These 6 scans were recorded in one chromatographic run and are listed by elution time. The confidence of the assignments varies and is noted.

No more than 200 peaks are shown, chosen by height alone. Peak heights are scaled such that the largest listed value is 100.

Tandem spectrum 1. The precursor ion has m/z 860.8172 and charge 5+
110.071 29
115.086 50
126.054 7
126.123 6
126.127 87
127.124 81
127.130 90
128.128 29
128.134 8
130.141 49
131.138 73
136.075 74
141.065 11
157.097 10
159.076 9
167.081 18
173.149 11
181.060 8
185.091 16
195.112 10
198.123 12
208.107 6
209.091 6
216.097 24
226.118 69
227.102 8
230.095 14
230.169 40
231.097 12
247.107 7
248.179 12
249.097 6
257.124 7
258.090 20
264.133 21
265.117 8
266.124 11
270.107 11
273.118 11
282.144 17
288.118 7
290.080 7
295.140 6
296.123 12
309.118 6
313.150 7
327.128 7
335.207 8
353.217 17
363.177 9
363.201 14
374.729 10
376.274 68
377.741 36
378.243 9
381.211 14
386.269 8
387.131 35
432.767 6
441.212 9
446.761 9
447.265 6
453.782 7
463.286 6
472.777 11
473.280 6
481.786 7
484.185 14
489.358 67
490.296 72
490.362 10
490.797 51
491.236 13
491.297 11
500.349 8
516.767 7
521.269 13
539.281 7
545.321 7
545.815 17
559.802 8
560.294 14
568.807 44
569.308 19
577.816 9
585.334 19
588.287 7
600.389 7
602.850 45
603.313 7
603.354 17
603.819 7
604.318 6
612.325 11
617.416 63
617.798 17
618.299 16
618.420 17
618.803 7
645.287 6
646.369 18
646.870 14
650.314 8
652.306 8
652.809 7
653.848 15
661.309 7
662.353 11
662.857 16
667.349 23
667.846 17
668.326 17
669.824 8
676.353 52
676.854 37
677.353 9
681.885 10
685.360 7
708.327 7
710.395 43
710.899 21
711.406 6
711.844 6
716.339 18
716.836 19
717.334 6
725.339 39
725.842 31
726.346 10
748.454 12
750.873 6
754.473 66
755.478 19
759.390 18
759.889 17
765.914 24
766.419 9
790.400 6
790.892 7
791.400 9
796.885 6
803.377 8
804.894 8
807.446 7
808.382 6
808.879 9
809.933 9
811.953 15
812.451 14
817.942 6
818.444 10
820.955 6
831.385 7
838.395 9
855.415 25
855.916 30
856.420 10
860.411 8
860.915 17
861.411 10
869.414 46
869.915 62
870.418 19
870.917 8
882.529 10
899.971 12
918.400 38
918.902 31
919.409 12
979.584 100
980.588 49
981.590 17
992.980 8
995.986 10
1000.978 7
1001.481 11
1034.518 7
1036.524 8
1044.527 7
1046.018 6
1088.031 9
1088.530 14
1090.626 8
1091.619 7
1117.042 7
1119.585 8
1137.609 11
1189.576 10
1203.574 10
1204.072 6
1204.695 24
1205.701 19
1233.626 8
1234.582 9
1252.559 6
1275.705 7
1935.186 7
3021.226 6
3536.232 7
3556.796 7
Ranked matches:
* (+229.16)-RRHS(+79.97)SVSDSQPC(+57.02)EPPSVGTEYSQGASPQPQHQLK(+229.16), probability 0.80
* (+229.16)-RRHSS(+79.97)VSDSQPC(+57.02)EPPSVGTEYSQGASPQPQHQLK(+229.16), probability 0.10
* (+229.16)-RRHSSVS(+79.97)DSQPC(+57.02)EPPSVGTEYSQGASPQPQHQLK(+229.16), probability 0.10
These differ only in where the modification sits.
Protein match: Homeobox protein cut-like 1 (CUX1, P39880)
Ion assignments under the best match: 110.071 is immonium H | 126.123 is reporter ion | 126.127 is reporter ion | 127.124 is reporter ion | 127.130 is reporter ion | 128.128 is reporter ion | 128.134 is reporter ion | 130.141 is reporter ion | 131.138 is reporter ion | 136.075 is immonium Y | 141.065 is internal GT-H2O | 157.097 is internal VG | 159.076 is internal GT | 167.081 is internal PS-H2O | 185.091 is internal PS | 195.112 is internal PP | 198.123 is internal QP-CO | 209.091 is internal EP-H2O | 216.097 is internal SQ | 226.118 is internal QP | 227.102 is internal EP | 230.095 is internal PC(+57.02)-CO | 230.169 is tag ion | 231.097 is internal TE | 257.124 is internal QGA | 258.090 is internal PC(+57.02) | 264.133 is internal PPS-H2O | 266.124 is internal QH | 270.107 is internal GTE-H2O | 273.118 is internal SQG | 282.144 is internal PPS | 288.118 is internal GTE | 290.080 is internal C(+57.02)E | 295.140 is internal SQP-H2O | 313.150 is internal SQP | 363.177 is internal PQH | 374.729 is b4-H3PO4++ | 376.274 is y1+ | 377.741 is y4++ | 378.243 is y4++ isotope | 381.211 is internal PPSV | 386.269 is b1+ | 387.131 is internal PC(+57.02)E | 441.212 is b9+++ | 481.786 is y6-NH3++ | 484.185 is internal PC(+57.02)EP | 489.358 is y2+ | 490.296 is y6++ | 490.362 is y2+ isotope | 490.797 is y6++ isotope | 491.236 is internal QPQH | 491.297 is y6++ 2nd isotope | 516.767 is b6++ | 539.281 is internal PPSVGT | 545.815 is y7-NH3++ | 568.807 is b8-H3PO4++ | 569.308 is b8-H3PO4++ isotope | 588.287 is internal PQPQH | 600.389 is y3-NH3+ | 602.850 is y8++ | 603.354 is y8++ isotope | 604.318 is internal PQHQL | 612.325 is b9-H3PO4++ | 617.416 is y3+ | 617.798 is b8++ | 618.299 is b8++ isotope | 618.420 is y3+ isotope | 618.803 is b8++ 2nd isotope | 646.369 is y9++ | 646.870 is y9++ isotope | 652.306 is b9-H2O++ | 652.809 is b9-H2O++ isotope | 661.309 is b9++ | 676.353 is b10-H3PO4++ | 676.854 is b10-H3PO4++ isotope | 677.353 is b10-H3PO4++ 2nd isotope | 681.885 is y10++ | 710.395 is y11++ | 710.899 is y11++ isotope | 711.406 is y11++ 2nd isotope | 716.339 is b10-H2O++ | 716.836 is b10-H2O++ isotope | 717.334 is b10-H2O++ 2nd isotope | 725.339 is b10++ | 725.842 is b10++ isotope | 726.346 is b10++ 2nd isotope | 748.454 is b4-H3PO4+ | 754.473 is y4+ | 755.478 is y4+ isotope | 765.914 is y12-NH3++ | 766.419 is y12-NH3++ isotope | 804.894 is b12-H3PO4++ | 817.942 is y13++ | 818.444 is y13++ isotope | 869.414 is b13-H3PO4++ | 869.915 is b13-H3PO4++ isotope | 870.418 is b13-H3PO4++ 2nd isotope | 870.917 is b13-H3PO4++ 3rd isotope | 882.529 is y5+ | 918.400 is b13++ | 918.902 is b13++ isotope | 919.409 is b13++ 2nd isotope | 979.584 is y6+ | 980.588 is y6+ isotope | 981.590 is y6+ 2nd isotope | 1034.518 is y17-NH3++ | 1088.031 is b18-H3PO4++ | 1088.530 is b18-H3PO4++ isotope | 1090.626 is y7-NH3+ | 1204.695 is y8+ | 1205.701 is y8+ isotope | 1234.582 is b8+

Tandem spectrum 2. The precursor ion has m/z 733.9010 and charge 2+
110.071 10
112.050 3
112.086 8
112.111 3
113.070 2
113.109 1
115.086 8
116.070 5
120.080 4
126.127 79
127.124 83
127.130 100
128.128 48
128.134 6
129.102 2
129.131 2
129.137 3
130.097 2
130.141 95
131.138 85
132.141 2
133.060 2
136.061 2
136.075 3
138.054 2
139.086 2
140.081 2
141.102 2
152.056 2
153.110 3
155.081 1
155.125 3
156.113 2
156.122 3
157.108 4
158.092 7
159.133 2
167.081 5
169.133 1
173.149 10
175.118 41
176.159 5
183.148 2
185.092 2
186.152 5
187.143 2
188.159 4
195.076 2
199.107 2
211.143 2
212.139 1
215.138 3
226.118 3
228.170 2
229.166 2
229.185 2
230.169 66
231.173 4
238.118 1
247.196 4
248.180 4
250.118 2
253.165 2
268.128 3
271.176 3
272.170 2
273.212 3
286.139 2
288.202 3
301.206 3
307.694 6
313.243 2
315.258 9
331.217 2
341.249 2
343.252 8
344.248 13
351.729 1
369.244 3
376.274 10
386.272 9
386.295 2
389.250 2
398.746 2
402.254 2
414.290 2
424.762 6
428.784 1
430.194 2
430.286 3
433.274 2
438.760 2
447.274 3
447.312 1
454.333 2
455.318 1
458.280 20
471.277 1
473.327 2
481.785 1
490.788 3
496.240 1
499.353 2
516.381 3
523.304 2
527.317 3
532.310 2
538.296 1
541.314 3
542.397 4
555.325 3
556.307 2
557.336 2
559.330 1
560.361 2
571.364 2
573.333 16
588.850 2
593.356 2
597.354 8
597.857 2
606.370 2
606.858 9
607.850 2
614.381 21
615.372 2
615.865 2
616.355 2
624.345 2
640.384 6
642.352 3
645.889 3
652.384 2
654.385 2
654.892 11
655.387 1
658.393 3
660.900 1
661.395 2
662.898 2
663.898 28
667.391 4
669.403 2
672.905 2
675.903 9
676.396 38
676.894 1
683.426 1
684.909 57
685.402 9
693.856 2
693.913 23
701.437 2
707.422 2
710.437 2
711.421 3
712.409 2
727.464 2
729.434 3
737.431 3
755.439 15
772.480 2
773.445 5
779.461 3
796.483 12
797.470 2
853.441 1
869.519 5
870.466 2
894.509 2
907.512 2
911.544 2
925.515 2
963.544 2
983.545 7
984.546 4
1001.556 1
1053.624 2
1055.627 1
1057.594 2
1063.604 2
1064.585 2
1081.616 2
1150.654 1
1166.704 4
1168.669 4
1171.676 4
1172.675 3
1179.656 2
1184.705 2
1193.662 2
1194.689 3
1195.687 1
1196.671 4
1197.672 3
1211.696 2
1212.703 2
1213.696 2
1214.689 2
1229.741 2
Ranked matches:
* (+229.16)-RIDIS(+79.97)PSTLR, probability 0.99
Elemental formula: C57[13C]4H109N17[15N]O21P
Calculated mass: 1465.7857 Da
Precursor mass error: +1.2 ppm
Protein match: Bcl-2-associated transcription factor 1 (BCLAF1, Q9NYF8)
Ion assignments: 112.086 is immonium R-NH3 | 126.127 is reporter ion | 127.124 is reporter ion | 127.130 is reporter ion | 128.128 is reporter ion | 128.134 is reporter ion | 129.131 is reporter ion | 129.137 is reporter ion | 130.141 is reporter ion | 131.138 is reporter ion | 132.141 is reporter ion isotope | 157.108 is y1-H2O+ | 158.092 is y1-NH3+ | 175.118 is y1+ | 230.169 is tag ion | 231.173 is tag ion isotope | 268.128 is internal PST-H2O | 271.176 is y2-NH3+ | 286.139 is internal PST | 288.202 is y2+ | 386.272 is b1+ | 389.250 is y3+ | 398.746 is b5-H3PO4++ | 447.274 is b6-H3PO4++ | 490.788 is b7-H3PO4++ | 499.353 is b2+ | 541.314 is b8-H3PO4++ | 555.325 is y5-H2O+ | 556.307 is y5-NH3+ | 573.333 is y5+ | 597.354 is b3-NH3+ | 614.381 is b3+ | 642.352 is y6-H3PO4+ | 684.909 is parent-H3PO4++ | 710.437 is b4-NH3+ | 727.464 is b4+ | 755.439 is y7-H3PO4+ | 796.483 is b5-H3PO4+ | 870.466 is y8-H3PO4+ | 983.545 is y9-H3PO4+ | 984.546 is y9-H3PO4+ isotope | 1081.616 is b8-H3PO4+

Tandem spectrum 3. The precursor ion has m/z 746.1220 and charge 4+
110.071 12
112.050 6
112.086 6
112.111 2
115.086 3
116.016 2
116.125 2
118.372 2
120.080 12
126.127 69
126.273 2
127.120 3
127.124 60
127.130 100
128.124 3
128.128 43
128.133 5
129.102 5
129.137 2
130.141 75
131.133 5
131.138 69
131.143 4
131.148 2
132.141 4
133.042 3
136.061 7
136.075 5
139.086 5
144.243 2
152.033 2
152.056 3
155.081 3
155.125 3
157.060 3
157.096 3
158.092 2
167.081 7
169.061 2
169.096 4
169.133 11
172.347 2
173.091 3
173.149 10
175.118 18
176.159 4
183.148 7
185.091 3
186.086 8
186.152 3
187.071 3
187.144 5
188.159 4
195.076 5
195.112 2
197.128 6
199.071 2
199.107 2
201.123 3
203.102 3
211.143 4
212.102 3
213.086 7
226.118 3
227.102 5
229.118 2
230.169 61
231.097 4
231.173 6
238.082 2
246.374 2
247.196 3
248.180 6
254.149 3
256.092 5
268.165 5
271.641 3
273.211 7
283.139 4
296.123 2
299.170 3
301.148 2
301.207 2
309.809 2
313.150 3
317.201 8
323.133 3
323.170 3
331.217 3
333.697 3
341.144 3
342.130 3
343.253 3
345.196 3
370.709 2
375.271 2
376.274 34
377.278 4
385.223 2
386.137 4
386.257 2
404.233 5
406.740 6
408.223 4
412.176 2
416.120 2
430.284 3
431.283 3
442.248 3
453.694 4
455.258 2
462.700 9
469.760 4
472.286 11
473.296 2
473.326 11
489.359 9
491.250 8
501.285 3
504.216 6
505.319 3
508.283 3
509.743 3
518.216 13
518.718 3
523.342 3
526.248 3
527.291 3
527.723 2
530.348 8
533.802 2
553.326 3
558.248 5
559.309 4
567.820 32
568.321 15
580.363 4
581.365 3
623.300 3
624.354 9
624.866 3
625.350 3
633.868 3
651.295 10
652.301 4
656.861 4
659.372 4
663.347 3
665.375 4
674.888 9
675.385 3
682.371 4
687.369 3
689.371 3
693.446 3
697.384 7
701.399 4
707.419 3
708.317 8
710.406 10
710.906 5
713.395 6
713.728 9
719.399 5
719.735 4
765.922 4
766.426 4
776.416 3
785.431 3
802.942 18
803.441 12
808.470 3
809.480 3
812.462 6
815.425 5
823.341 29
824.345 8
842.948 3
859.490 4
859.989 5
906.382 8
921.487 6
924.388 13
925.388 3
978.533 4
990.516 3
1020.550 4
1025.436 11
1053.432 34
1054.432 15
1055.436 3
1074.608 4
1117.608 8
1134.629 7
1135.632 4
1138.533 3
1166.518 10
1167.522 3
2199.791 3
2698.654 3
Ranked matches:
* (+229.16)-SSSC(+57.02)GDTELLGQATLPVGS(+79.97)PSRPLSR, probability 0.99
Elemental formula: C118[13C]4H207N35[15N]O46PS
Calculated mass: 2980.4528 Da
Precursor mass error: +2.0 ppm
Protein match: Phospholipid transfer protein C2CD2L (C2CD2L, O14523)
Ion assignments: 112.086 is immonium R-NH3 | 126.127 is reporter ion | 127.120 is reporter ion | 127.124 is reporter ion | 127.130 is reporter ion | 128.124 is reporter ion | 128.128 is reporter ion | 128.133 is reporter ion | 129.137 is reporter ion | 130.141 is reporter ion | 131.133 is reporter ion | 131.138 is reporter ion | 131.143 is reporter ion | 131.148 is reporter ion | 132.141 is reporter ion isotope | 133.042 is immonium C(cam) | 158.092 is y1-NH3+ | 175.118 is y1+ | 230.169 is tag ion | 231.173 is tag ion isotope | 254.149 is internal PVG | 283.139 is internal QAT-H2O | 299.170 is internal LGQ | 301.148 is internal QAT | 317.201 is b1+ | 404.233 is b2+ | 406.740 is y7++ | 455.258 is y4-NH3+ | 469.760 is y9-H3PO4++ | 472.286 is y4+ | 509.743 is y9-H2O++ | 567.820 is y11-H3PO4++ | 568.321 is y11-H3PO4++ isotope | 623.300 is a4+ | 651.295 is b4+ | 652.301 is b4+ isotope | 674.888 is y13-H3PO4++ | 675.385 is y13-H3PO4++ isotope | 708.317 is b5+ | 710.406 is y14-H3PO4++ | 710.906 is y14-H3PO4++ isotope | 802.942 is y16-H3PO4++ | 803.441 is y16-H3PO4++ isotope | 823.341 is b6+ | 824.345 is b6+ isotope | 859.490 is y17-H3PO4++ | 859.989 is y17-H3PO4++ isotope | 906.382 is b7-H2O+ | 924.388 is b7+ | 925.388 is b7+ isotope | 1025.436 is a8+ | 1053.432 is b8+ | 1054.432 is b8+ isotope | 1055.436 is b8+ 2nd isotope | 1134.629 is y11-H3PO4+ | 1135.632 is y11-H3PO4+ isotope | 1166.518 is b9+ | 1167.522 is b9+ isotope

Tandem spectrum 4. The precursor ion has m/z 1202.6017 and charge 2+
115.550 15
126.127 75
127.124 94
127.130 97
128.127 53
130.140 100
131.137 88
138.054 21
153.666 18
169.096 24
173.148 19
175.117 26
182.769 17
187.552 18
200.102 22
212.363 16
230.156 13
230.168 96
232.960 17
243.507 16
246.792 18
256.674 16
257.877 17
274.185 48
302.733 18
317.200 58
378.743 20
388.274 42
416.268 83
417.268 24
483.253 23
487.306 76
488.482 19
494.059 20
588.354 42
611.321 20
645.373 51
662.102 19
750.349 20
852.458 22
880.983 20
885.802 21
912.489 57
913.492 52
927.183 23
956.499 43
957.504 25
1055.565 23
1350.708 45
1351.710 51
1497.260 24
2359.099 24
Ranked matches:
* (+229.16)-SVATGPMT(+79.97)PQAAAPPAFPEVR, probability 0.90
Elemental formula: C101[13C]4H168N26[15N]O33PS
Calculated mass: 2403.1861 Da
Precursor mass error: +1.2 ppm
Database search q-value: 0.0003
Protein match: G protein-regulated inducer of neurite outgrowth 1 (GPRIN1, Q7Z2K8)
Ion assignments: 126.127 is reporter ion | 127.124 is reporter ion | 127.130 is reporter ion | 128.127 is reporter ion | 130.140 is reporter ion | 131.137 is reporter ion | 169.096 is internal AP | 175.117 is y1+ | 200.102 is internal QA | 230.168 is tag ion | 274.185 is y2+ | 317.200 is b1+ | 388.274 is a2+ | 416.268 is b2+ | 417.268 is b2+ isotope | 483.253 is y4-NH3+ | 487.306 is b3+ | 588.354 is b4+ | 645.373 is b5+ | 912.489 is y8+ | 913.492 is y8+ isotope | 956.499 is b8-H3PO4+ | 957.504 is b8-H3PO4+ isotope | 1350.708 is y13+ | 1351.710 is y13+ isotope

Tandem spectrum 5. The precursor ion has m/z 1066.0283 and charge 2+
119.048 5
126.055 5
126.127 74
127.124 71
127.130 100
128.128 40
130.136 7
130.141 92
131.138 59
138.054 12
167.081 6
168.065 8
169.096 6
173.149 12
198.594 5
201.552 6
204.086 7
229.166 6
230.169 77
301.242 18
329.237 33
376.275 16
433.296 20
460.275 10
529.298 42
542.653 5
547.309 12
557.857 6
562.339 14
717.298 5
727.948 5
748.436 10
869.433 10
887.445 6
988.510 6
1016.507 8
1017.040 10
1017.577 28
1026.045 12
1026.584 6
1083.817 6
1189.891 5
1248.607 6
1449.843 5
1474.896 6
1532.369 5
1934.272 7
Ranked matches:
* (+229.16)-VMS(+79.97)PENFPTASVEGK(+229.16), probability 0.99
Elemental formula: C85[13C]8H150N19[15N]2O31PS
Calculated mass: 2130.0474 Da
Precursor mass error: -2.5 ppm
Protein match: Chromodomain-helicase-DNA-binding protein 9 (CHD9, Q3L8U1)
Ion assignments: 126.127 is reporter ion | 127.124 is reporter ion | 127.130 is reporter ion | 128.128 is reporter ion | 130.136 is reporter ion | 130.141 is reporter ion | 131.138 is reporter ion | 230.169 is tag ion | 301.242 is a1+ | 329.237 is b1+ | 376.275 is y1+ | 433.296 is y2+ | 460.275 is b2+ | 529.298 is b3-H3PO4+ | 562.339 is y3+ | 748.436 is y5+ | 869.433 is b6-H3PO4+ | 1016.507 is b7-H3PO4+ | 1017.040 is parent-H3PO4++ | 1017.577 is y8+

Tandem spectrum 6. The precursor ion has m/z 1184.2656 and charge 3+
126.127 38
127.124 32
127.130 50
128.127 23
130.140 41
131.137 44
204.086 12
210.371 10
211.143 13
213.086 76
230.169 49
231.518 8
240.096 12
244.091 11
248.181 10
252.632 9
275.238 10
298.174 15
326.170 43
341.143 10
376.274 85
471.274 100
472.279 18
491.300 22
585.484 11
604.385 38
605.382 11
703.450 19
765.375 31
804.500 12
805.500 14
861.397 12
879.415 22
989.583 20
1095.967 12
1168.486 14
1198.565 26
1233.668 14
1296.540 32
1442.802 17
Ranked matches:
* (+229.16)-SAT(+79.97)PVNC(+57.02)EQPDILVSSTPINEGQTVLDK(+229.16), probability 0.85
* (+229.16)-S(+79.97)ATPVNC(+57.02)EQPDILVSSTPINEGQTVLDK(+229.16), probability 0.05
These differ only in where the modification sits.
Elemental formula: C143[13C]8H251N36[15N]2O55PS
Calculated mass: 3549.7679 Da
Precursor mass error: +2.0 ppm
Protein match: TATA element modulatory factor (TMF1, P82094)
Ion assignments under the best match: 126.127 is reporter ion | 127.124 is reporter ion | 127.130 is reporter ion | 128.127 is reporter ion | 130.140 is reporter ion | 131.137 is reporter ion | 211.143 is internal PI | 213.086 is internal PD | 230.169 is tag ion | 244.091 is internal NE | 326.170 is internal PDI | 341.143 is internal QPD | 376.274 is y1+ | 471.274 is b3-H3PO4+ | 472.279 is b3-H3PO4+ isotope | 491.300 is y2+ | 604.385 is y3+ | 703.450 is y4+ | 765.375 is b5+ | 804.500 is y5+ | 861.397 is b6-H2O+ | 879.415 is b6+ | 989.583 is y7+ | 1168.486 is b8+ | 1198.565 is b9-H3PO4+ | 1296.540 is b9+ | 1442.802 is y11+

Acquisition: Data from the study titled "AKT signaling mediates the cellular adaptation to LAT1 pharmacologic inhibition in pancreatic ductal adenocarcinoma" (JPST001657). Species sampled: Homo sapiens. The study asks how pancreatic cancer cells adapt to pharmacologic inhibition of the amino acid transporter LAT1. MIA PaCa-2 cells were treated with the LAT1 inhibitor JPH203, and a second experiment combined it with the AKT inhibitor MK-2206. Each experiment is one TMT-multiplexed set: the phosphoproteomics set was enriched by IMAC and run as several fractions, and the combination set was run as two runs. Proteolysis was carried out with trypsin. The instrument was Q Exactive.